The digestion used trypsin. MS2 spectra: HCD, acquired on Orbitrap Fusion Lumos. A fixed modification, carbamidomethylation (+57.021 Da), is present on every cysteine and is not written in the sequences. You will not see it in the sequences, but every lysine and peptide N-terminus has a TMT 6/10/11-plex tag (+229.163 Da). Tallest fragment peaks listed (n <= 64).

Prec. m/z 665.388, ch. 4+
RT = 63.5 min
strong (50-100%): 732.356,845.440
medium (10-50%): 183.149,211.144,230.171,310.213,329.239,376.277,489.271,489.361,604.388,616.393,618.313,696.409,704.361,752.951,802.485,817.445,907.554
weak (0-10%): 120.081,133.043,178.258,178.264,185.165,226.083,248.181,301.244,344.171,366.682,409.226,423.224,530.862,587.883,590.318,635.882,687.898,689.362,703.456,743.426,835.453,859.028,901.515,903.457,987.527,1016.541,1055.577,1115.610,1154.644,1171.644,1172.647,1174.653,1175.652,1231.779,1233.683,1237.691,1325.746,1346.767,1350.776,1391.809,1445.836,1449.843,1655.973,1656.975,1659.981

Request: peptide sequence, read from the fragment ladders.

Converting the precursor at m/z 665.388 (4+) to neutral mass gives 2657.523 Da.

y ions in order from the C-terminus, measured from water plus a proton (19.018):
y1 376.277: +357.259 = K(+229.16)
y2 489.361: +113.084 = L/I
y3 604.388: +115.027 = D
y4 703.456: +99.068 = V
y? 1231.779: +528.323 = an unresolved gap
y? 1391.809: +160.030 = C(+57.02)
From the last y ion to the whole peptide (MH+): 1266.72 = an unresolved gap

b series, read from the N-terminus, starting from a proton (1.007):
b1 329.239: +328.232 = V with the terminal +229.16
b2 489.271: +160.032 = C(+57.02)
b3 618.313: +129.042 = E
b4 732.356: +114.043 = N
b5 845.440: +113.084 = L/I
b7 1055.577: +210.137 = a gap that may be L/I + P (this step gives no order)
b8 1154.644: +99.067 = V

Between the cleavages of b 1154.644 and y 1391.809, by the precursor mass: 113.08 = L/I

The steps fix VCENL<gap 210.137>VLC<gap 528.323>VDLK, where a mass stands for residues that they leave open. L is written for L/I.

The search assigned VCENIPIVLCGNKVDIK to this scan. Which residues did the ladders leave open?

PI accounts for the 210.137 gap (calc. 210.137).
GNK(tmt) accounts for the 528.323 gap (calc. 528.322).
Total: 2657.522 Da calculated, 2657.523 Da from the precursor.

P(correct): 99%
Annotated peaks:
732.356 → b4
845.440 → b5
752.951 → y9++
696.409 → y8++
230.171 → cleaved tag
802.485 → y10++
489.361 → y2
183.149 → internal-IP-CO
618.313 → b3
211.144 → internal-IP
907.554 → y12++
616.393 → y7++
817.445 → a5
376.277 → y1
489.271 → b2
704.361 → a4
329.239 → b1
604.388 → y3
310.213 → internal-PIV
1055.577 → b7
859.028 → y11++
703.456 → y4
590.318 → a3
587.883 → y6++
301.244 → a1
1391.809 → y8
1154.644 → b8
1231.779 → y7
687.898 → y8-NH3++
689.362 → internal-CGNK
530.862 → y5++
133.043 → immonium C(cam)